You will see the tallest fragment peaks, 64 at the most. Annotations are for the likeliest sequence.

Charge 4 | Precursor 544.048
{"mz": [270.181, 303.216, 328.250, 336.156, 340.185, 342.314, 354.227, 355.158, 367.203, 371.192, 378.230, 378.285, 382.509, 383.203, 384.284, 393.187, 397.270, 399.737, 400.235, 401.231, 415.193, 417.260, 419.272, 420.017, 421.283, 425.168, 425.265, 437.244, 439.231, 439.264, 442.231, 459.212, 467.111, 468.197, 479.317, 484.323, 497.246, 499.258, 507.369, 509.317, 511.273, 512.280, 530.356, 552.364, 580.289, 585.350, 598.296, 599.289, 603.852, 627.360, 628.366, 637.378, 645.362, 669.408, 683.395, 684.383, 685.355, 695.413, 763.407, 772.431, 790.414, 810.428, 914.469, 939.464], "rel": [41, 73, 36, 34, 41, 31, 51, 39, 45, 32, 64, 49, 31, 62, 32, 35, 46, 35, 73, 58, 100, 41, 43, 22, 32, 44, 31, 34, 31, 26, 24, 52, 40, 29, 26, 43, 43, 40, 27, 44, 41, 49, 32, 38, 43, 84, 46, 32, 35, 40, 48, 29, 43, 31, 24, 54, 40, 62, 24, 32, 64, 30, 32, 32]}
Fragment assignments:
y6 790.41
b3 400.24
b5 627.36
b3-NH3 383.20
Best candidate: RKDINTIEDAVKLLQEC(cam)K
Certainty: low, 60%
Close rivals: something unlisted (low, 40%)
Neutral mass: 2172.163 Da

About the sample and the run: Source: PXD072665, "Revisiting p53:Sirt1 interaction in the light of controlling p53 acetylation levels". The biological source of the sample is Homo sapiens. The sample: material: recombinant Sirt1; treatment: DSBU cross-linking; extract: AspN and trypsin digest. Proteins were digested with trypsin.